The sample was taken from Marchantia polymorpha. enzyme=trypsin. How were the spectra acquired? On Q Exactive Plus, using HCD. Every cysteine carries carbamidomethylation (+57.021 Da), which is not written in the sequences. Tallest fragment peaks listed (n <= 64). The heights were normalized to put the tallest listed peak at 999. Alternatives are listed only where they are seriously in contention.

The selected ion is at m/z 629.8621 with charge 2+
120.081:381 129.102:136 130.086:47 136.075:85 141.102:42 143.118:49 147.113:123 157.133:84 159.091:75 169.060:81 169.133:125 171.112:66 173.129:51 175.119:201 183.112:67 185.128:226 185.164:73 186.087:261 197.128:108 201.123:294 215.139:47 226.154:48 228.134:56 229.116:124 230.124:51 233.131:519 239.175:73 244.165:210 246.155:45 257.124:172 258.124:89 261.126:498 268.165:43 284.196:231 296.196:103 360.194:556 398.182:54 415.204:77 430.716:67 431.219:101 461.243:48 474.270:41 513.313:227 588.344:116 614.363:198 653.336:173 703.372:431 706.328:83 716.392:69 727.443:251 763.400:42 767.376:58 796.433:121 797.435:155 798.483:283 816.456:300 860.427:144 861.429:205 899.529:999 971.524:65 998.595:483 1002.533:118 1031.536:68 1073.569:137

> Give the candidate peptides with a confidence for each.
M(ox)LVTALTPLQR (99%)

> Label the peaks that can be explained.
157.13,int. AL-CO
173.13,int. VT-CO
175.12,y1+
183.11,int. VT-H2O
185.13,int. AL
197.13,b2-CH4SO+
201.12,int. VT
215.14,int. LT
233.13,a2+
261.13,b2+
296.20,b3-CH4SO+
360.19,b3+
461.24,b4+
513.31,y4+
614.36,y5+
727.44,y6+
798.48,y7+
899.53,y8+
998.60,y9+